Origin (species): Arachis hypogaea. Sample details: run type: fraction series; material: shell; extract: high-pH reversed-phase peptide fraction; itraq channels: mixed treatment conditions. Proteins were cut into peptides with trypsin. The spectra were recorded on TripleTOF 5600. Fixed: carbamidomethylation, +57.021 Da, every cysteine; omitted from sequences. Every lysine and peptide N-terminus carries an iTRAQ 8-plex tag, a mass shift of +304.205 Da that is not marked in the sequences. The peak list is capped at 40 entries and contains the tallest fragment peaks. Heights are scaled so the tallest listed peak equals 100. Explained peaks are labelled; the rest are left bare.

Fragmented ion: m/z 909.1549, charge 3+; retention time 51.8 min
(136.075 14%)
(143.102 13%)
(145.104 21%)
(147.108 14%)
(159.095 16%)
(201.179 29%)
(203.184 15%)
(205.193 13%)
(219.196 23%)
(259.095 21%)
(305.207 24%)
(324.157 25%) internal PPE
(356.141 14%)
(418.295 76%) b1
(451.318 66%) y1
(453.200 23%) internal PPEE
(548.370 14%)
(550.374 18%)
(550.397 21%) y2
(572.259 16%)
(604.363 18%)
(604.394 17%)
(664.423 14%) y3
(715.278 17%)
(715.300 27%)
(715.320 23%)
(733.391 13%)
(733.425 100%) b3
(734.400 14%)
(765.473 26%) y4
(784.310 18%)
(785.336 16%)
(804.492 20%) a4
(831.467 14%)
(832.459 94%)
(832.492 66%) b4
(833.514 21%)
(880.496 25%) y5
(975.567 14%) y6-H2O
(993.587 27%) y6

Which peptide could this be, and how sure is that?
IWEVPPEEFDSVLDTNVK, 0.99

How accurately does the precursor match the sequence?
m/z calculated: 909.1563. Resulting error: -1.6 ppm.

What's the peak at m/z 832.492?
The ion b4 gives the peak at m/z 832.492; it corresponds to the first 4 residues (IWEV), charge 1+.

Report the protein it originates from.
NADPH-dependent pterin aldehyde reductase (DS421_19g654290, A0A6B9VA96), residues 102 to 119 (not unique: other genes encoding it, 2).

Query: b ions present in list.
b1, b3 and b4.